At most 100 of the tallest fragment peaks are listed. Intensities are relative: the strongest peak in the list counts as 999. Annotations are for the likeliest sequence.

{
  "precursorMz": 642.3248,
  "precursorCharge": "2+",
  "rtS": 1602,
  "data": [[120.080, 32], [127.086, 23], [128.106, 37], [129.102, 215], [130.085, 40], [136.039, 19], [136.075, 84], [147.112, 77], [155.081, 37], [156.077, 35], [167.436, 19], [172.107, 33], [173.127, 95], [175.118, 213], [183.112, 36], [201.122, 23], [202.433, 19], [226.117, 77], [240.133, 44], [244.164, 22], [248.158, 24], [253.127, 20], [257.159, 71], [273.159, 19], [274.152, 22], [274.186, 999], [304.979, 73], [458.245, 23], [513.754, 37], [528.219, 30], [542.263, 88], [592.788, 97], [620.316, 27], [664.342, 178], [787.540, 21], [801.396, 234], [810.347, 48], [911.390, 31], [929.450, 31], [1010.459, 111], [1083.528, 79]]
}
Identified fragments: 120.080 is imm. F, 127.086 is int GP-CO, 155.081 is int GP, 173.127 is a2, 175.118 is y1, 183.112 is b2-H2O, 201.122 is b2, 226.117 is int PQ, 240.133 is b3-H2O, 257.159 is y2-NH3, 274.186 is y2, 513.754 is y8²⁺, 528.219 is int HFQD, 542.263 is y9²⁺, 592.788 is y10²⁺, 620.316 is b6, 664.342 is y5, 801.396 is y6, 929.450 is y7, 1010.459 is b9, 1083.528 is y9
Candidate peptides: {"VTGPQHFQDVR": "very strong"}
Mods: none; Monoisotopic mass: 1282.6418 Da; Precursor mass error: -5.3 ppm; Share of listed intensity explained: 74%; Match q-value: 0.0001; From protein: NADPH-dependent diflavin oxidoreductase 1 (Ndor1, A2AI05); Taxon: Mus musculus; Precursor neutral mass: 1282.635 Da; Stretches of unproven order: F7-D9

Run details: Origin (species): Mus musculus. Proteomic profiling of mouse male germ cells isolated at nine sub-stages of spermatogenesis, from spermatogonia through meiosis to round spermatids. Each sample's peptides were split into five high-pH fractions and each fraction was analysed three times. Experimental condition: material: male germ cells; fraction: fraction 2. Enzymatic digestion was performed using trypsin. The spectra come from Q Exactive HF, and fragmentation was by HCD.